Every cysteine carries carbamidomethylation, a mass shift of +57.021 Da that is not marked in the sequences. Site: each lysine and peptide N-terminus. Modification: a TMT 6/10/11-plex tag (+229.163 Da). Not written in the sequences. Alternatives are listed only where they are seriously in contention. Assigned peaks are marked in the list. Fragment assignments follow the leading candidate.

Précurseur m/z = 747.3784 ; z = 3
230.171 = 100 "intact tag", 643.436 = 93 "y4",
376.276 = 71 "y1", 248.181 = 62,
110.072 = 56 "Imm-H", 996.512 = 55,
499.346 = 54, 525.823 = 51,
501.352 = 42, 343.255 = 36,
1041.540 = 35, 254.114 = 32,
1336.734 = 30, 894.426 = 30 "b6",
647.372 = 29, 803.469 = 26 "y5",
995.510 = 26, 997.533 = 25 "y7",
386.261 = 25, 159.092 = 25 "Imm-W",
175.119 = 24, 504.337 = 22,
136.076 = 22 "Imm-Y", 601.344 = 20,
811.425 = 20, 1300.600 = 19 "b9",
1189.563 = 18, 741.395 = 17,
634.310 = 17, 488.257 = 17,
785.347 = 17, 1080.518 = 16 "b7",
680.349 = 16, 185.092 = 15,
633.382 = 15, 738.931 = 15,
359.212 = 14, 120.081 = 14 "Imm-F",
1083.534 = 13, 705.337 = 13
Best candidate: SQCFAAWYGHCPGLK, 99%
Modified residues: only the fixed ones; Monoisotopic mass: 2239.1072 Da; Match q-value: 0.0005; Source protein: Pyruvate dehydrogenase E1 component subunit beta, mitochondrial (Pdhb, P49432); Residues: 159-173; Protein's organism: Rattus norvegicus; Neutral mass: 2239.113 Da; Termini: one end was not made by the enzyme; Residues the ladder does not order: S1-A6, P12-L14

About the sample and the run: Sample from Rattus norvegicus. Experimental condition: material: adenohypophysis; multiplexed conditions: negative control and GnRH (gonadorelin) treated. Protease used: trypsin. Tandem mass spectra were obtained on Q Exactive HF by means of HCD fragmentation.